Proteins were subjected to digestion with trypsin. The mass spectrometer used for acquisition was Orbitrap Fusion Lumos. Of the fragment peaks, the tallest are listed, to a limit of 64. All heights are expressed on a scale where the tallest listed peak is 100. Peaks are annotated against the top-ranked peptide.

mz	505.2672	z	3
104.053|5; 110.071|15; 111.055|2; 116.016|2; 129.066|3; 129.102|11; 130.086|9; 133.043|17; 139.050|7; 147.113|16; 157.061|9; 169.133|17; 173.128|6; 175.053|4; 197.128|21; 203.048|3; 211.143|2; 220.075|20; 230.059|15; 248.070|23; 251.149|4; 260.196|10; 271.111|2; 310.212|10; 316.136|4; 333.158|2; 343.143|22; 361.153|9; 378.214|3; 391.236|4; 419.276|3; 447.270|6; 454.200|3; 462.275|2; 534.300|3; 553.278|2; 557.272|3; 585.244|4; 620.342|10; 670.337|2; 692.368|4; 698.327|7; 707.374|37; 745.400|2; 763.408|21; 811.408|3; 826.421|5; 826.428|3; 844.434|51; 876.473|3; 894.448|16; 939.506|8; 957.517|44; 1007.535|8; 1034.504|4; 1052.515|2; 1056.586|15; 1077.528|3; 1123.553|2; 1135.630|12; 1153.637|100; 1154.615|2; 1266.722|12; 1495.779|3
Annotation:
ion	m/z
y1 +K	147.113
y2 +L	260.196
y3 +M	391.236
y4 +A	462.275
y6 +SA	620.342
y7 +S	707.374
y8 +H	844.434
y9 +L	957.517
y10 +V	1056.586
y11 +P	1153.637
y12 +I	1266.722
b2 +C(+57.02)S	248.070
b3 +I	361.153
b5 +PV	557.272
b8 +LHS	894.448
b10 +SA	1052.515
b11 +A	1123.553
y1-H2O	129.102
y1-NH3	130.086
y8-H2O	826.421
y9-H2O	939.506
y11-H2O	1135.630
b2-H2O	230.059
b3-H2O	343.143
b10-H2O	1034.504
b11-H2O++	553.278
a1	133.043
a2	220.075
a3	333.158
int PV-CO	169.133
int PV	197.128
int IP	211.143
int LH	251.149
int IPV	310.212
int PVLH	447.270
int PVLHS	534.300
immonium M	104.053
immonium H	110.071
Ranked matches:
1) C(+57.02)SIPVLHSSAAMLK, 0.99
Modified residues: carbamidomethylation on C1
Calculated mass: 1512.7793 Da
Matched intensity: 83%
Bonds covered: 11 of 13